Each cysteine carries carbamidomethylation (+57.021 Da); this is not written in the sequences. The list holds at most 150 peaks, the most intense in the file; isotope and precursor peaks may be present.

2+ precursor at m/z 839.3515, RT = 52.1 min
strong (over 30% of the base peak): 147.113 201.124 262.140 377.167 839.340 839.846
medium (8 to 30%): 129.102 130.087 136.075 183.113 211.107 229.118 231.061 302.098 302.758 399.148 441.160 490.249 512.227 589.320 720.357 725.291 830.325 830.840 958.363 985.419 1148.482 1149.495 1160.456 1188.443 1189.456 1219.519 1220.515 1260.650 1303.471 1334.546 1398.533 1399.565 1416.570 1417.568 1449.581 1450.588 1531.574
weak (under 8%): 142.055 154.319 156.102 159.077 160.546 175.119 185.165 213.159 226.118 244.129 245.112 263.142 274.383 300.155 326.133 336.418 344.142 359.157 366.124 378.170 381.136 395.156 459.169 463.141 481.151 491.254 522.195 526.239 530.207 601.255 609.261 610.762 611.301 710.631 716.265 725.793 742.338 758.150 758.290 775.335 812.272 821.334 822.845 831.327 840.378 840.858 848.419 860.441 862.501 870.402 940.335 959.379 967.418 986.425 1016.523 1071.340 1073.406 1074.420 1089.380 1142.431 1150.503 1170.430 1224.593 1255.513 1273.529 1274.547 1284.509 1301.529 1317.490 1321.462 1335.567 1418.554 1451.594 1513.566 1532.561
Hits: {"EVDDAYDQMVIDDK plus a sodium ion in place of a proton (+21.982 Da), site not determined": 0.90}
Precursor neutral mass: 1676.688 Da
Fragment ions: y2 262.140 | a2 201.124 | y1 147.113 | y3 377.167 | y1-NH3 130.087 | b12 1416.570 | y4 490.249 | y1-H2O 129.102 | y12 1449.581 | b10 1188.443 | b12 M+1 1417.568 | p-NH3^2 830.840 | b4-H2O 441.160 | y9 1148.482 | immonium Y 136.075 | y8 985.419 | y5 589.320 | y12 M+1 1450.588 | b12-H2O 1398.533 | y6 720.357 | y11 1334.546 | b13 1531.574 | b2 229.118 | b10 M+1 1189.456 | y10 1219.519 | b2-H2O 211.107 | y12^2 725.291 | y10 M+1 1220.515 | a10 1160.456 | y9 M+1 1149.495 | int DDA 302.098 | int DD 231.061 | b9 1089.380 | b11 1301.529 | y2 M+1 263.142 | b10-H2O 1170.430 | y12 M+2 1451.594 | y2-H2O 244.129 | y7 848.419 | y8 M+1 986.425 | a11 1273.529 | b13-H2O 1513.566 | int VI-CO 185.165 | b4 459.169 | b3-H2O 326.133 | y2-NH3 245.112 | b5 530.207 | y12^2 M+1 725.793 | int VI 213.159 | y8-H2O 967.418 | y3 M+1 378.170 | b7-H2O 812.272 | y4 M+1 491.254 | y3-H2O 359.157 | b11-NH3 1284.509 | b8-H2O 940.335 | y9 M+2 1150.503 | y10-H2O^2 601.255 | b3 344.142

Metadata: This sample is of Drosophila melanogaster origin. The protein sample was treated with trypsin for digestion. Acquisition: HCD on Q Exactive HF.